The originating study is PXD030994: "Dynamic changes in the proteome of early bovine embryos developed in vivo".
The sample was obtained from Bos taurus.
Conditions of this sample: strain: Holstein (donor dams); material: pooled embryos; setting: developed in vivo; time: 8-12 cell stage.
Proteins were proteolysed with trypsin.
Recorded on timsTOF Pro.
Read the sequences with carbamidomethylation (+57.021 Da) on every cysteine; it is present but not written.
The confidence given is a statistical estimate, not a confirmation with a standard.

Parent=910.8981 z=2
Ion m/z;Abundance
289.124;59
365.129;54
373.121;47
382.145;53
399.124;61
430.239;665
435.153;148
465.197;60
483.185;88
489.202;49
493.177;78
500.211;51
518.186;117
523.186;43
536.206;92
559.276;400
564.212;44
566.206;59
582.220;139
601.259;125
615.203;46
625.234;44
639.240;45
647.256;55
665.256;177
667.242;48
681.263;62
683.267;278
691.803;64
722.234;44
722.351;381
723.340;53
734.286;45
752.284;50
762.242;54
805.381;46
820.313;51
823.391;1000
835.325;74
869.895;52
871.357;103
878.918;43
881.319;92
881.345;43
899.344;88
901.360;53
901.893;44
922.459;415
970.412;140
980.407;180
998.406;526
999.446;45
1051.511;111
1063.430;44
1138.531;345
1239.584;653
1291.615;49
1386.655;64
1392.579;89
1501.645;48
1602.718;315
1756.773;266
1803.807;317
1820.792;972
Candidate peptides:
1. AM[Oxidation]TDFTSEVTYEPASR, 99%
PTMs: oxidation on M2
Mass error: -6.5 ppm
Protein match: Tryptophan--tRNA ligase, mitochondrial (WARS2, Q3T099)
Protein positions: 254-269
Species: Bos taurus
Order not shown by the fragments: A1-M2, T3-D4, P13-R16
Matched peaks:
430.24 → y(4)
559.28 → y(5)
722.35 → y(6)
823.39 → y(7)
922.46 → y(8)
1051.51 → y(9)
1138.53 → y(10)
1239.58 → y(11)
1386.66 → y(12)
1602.72 → y(14)
435.15 → b(4)
582.22 → b(5)
683.27 → b(6)
899.34 → b(8)
998.41 → b(9)
805.38 → y(7)-H2O
564.21 → b(5)-H2O
665.26 → b(6)-H2O
752.28 → b(7)-H2O
980.41 → b(9)-H2O
970.41 → a(9)
901.89 → p-H2O²⁺
1820.79 → p
465.20 → internal TDFT